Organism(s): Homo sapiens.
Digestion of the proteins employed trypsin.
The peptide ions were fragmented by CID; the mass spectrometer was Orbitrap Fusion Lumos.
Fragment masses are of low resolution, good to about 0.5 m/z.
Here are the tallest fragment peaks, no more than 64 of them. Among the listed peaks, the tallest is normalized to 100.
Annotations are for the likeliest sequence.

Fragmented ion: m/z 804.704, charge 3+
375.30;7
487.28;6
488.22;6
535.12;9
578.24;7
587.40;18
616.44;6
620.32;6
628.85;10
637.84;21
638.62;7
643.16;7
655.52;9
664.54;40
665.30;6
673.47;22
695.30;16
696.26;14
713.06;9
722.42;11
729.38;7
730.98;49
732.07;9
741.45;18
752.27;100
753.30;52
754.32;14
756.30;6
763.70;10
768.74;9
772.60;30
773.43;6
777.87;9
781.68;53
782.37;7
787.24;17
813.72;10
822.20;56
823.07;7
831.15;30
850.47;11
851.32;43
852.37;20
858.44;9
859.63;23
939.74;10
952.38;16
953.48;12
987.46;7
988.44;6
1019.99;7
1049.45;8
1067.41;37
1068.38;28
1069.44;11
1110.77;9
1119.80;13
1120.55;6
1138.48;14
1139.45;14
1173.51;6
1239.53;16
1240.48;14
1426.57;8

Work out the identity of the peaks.
375.30: y3 +SLR, 535.12: y4 +C(+57.02), 695.30: y5 +C(+57.02), 752.27: y6 +G, 851.32: y7 +V, 952.38: y8 +T, 1067.41: y9 +D, 1138.48: y10 +A, 1239.53: y11 +T, 620.32: y11++, 777.87: y14++ +EGE, 729.38: b5, 858.44: b6 +E, 987.46: b7 +E, 1173.51: b9 +GE, 587.40: b9++, 637.84: b10++ +T, 673.47: b11++ +A, 730.98: b12++ +D, 831.15: b14++ +TV, 859.63: b15++ +G, 939.74: b16++ +C(+57.02), 1119.80: b19++ +C(+57.02)SL, 1049.45: y9-H2O, 768.74: y14-H2O++, 628.85: b10-H2O++, 664.54: b11-H2O++, 850.47: b15-H2O++, 753.30: y6 M+1, 852.37: y7 M+1, 953.48: y8 M+1, 988.44: b7 M+1, 1068.38: y9 M+1, 1240.48: y11 M+1

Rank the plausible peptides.
AGNEK(+229.16)EEGETADTVGC(+57.02)C(+57.02)SLR, probability 99%

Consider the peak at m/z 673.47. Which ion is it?
Peak at m/z 673.47, assigned b11++: the first 11 residues (AGNEKEEGETA), charge 2+.

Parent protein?
DNA topoisomerase 1 (TOP1, P11387), residues 489 to 508.

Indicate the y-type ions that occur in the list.
y3, y4, y5, y6, y7, y8, y9, y10, y11 and y14.

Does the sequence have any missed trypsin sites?
Cleavage was missed after K5, for a total of 1.